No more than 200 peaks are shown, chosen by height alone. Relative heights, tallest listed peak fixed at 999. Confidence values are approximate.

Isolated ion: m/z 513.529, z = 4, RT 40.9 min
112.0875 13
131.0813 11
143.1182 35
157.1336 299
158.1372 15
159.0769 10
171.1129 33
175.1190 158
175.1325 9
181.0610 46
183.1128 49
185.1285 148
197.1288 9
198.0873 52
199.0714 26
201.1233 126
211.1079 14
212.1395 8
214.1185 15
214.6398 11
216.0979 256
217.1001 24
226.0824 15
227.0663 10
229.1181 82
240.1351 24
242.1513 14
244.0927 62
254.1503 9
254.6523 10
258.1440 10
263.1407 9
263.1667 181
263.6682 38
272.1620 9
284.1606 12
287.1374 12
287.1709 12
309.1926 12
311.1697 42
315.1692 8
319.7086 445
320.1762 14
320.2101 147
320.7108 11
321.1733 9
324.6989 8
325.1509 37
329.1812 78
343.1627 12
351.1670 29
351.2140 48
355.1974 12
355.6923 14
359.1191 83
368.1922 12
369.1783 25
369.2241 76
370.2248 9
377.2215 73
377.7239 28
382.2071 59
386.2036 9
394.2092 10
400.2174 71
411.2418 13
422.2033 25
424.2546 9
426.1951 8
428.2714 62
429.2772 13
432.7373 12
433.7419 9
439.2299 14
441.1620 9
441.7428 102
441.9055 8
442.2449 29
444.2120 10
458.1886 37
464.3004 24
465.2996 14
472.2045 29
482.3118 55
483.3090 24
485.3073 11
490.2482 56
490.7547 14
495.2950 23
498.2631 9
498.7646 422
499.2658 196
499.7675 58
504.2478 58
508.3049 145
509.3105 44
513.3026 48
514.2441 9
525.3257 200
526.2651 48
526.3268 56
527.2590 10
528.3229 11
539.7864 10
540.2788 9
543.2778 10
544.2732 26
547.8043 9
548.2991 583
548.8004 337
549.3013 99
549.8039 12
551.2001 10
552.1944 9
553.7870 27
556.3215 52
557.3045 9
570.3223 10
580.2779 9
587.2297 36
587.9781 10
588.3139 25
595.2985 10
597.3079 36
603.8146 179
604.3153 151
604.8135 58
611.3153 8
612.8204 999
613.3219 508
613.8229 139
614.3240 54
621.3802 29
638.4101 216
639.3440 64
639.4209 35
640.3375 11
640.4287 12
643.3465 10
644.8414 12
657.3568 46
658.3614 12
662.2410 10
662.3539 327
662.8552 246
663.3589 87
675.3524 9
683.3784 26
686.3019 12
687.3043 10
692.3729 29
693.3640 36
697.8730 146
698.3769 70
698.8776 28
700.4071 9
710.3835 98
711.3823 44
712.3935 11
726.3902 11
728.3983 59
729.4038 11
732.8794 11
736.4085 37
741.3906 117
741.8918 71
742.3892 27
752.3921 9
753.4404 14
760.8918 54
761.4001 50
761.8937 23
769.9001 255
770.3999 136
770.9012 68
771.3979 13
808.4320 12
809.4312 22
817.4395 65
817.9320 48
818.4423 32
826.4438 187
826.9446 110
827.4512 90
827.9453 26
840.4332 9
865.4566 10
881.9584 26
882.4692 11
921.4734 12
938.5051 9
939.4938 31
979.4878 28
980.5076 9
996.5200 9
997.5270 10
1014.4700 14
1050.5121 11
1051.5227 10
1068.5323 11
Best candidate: ALSQLGSAVEVNEDIPPRR, probability 99%
Modified residues: none
Intensity explained: 85%
Taxon: Homo sapiens
Stretches of unproven order: A1-L2, P17-R18
Fragment ions: 112.0875 is R-NH3 immonium; 131.0813 is internal SA-CO; 143.1182 is internal LG-CO; 157.1336 is a2; 158.1372 is a2 M+1; 159.0769 is internal SA; 171.1129 is internal LG; 175.1190 is y1; 183.1128 is internal LS-H2O; 185.1285 is b2; 198.0873 is internal SQ-H2O; 201.1233 is internal LS; 211.1079 is internal VE-H2O; 214.1185 is internal VN; 214.6398 is y3(2+); 216.0979 is internal SQ; 217.1001 is internal SQ M+1; 226.0824 is internal NE-H2O; 229.1181 is internal VE; 240.1351 is internal LGS-H2O; 242.1513 is internal QL; 244.0927 is internal NE; 254.1503 is b3-H2O; 254.6523 is y4-NH3(2+); 258.1440 is internal LGS; 263.1667 is y4(2+); 263.6682 is y4(2+) M+1; 272.1620 is b3; 311.1697 is internal LSQ-H2O; 315.1692 is internal GSAV; 319.7086 is y5(2+); 320.2101 is y5(2+) M+1; 320.7108 is y5(2+) M+2; 325.1509 is internal EVN-H2O; 329.1812 is internal LSQ; 343.1627 is internal EVN; 351.2140 is internal PPR; 359.1191 is internal NED; 377.2215 is y6(2+); 377.7239 is y6(2+) M+1; 382.2071 is b4-H2O; 386.2036 is internal SQLG; 400.2174 is b4; 411.2418 is y3-NH3; 428.2714 is y3; 429.2772 is y3 M+1; 432.7373 is y7-H2O(2+); 441.7428 is y7(2+); 441.9055 is y11(3+); 442.2449 is y7(2+) M+1; 458.1886 is internal VNED; 464.3004 is internal IPPR; 465.2996 is internal IPPR M+1; 472.2045 is internal EVNE; 490.2482 is y8-NH3(2+); 490.7547 is y8-NH3(2+) M+1; 495.2950 is b5-H2O; 498.7646 is y8(2+); 499.2658 is y8(2+) M+1; 499.7675 is y8(2+) M+2; 525.3257 is y4; 526.3268 is y4 M+1; 539.7864 is y9-NH3(2+); 548.2991 is y9(2+); 548.8004 is y9(2+) M+1; 549.3013 is y9(2+) M+2; 549.8039 is y9(2+) M+3; 570.3223 is b6; 603.8146 is y10-H2O(2+); 604.3153 is y10-H2O(2+) M+1; 604.8135 is y10-H2O(2+) M+2; 612.8204 is y10(2+); 613.3219 is y10(2+) M+1; 613.8229 is y10(2+) M+2; 614.3240 is y10(2+) M+3; 621.3802 is y5-NH3; 638.4101 is y5; 639.3440 is b7-H2O; 657.3568 is b7; 658.3614 is b7 M+1; 662.3539 is y11(2+); 662.8552 is y11(2+) M+1; 663.3589 is y11(2+) M+2; 697.8730 is y12(2+); 698.3769 is y12(2+) M+1; 698.8776 is y12(2+) M+2; 710.3835 is b8-H2O; 711.3823 is b8-H2O M+1; 728.3983 is b8; 729.4038 is b8 M+1; 732.8794 is y13-NH3(2+); 736.4085 is y6-NH3; 741.3906 is y13(2+); 741.8918 is y13(2+) M+1; 742.3892 is y13(2+) M+2; 753.4404 is y6; 760.8918 is y14-H2O(2+); 761.4001 is y14-H2O(2+) M+1; 769.9001 is y14(2+); 770.3999 is y14(2+) M+1; 770.9012 is y14(2+) M+2; 771.3979 is y14(2+) M+3; 817.4395 is y15-H2O(2+); 826.4438 is y15(2+); 826.9446 is y15(2+) M+1; 827.4512 is y15(2+) M+2; 827.9453 is y15(2+) M+3; 865.4566 is y7-NH3; 881.9584 is y16-NH3(2+); 979.4878 is y8-NH3; 996.5200 is y8; 997.5270 is y8 M+1

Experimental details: Sample source (organism): Homo sapiens. Proteolysis was carried out with trypsin. Fragmentation by HCD.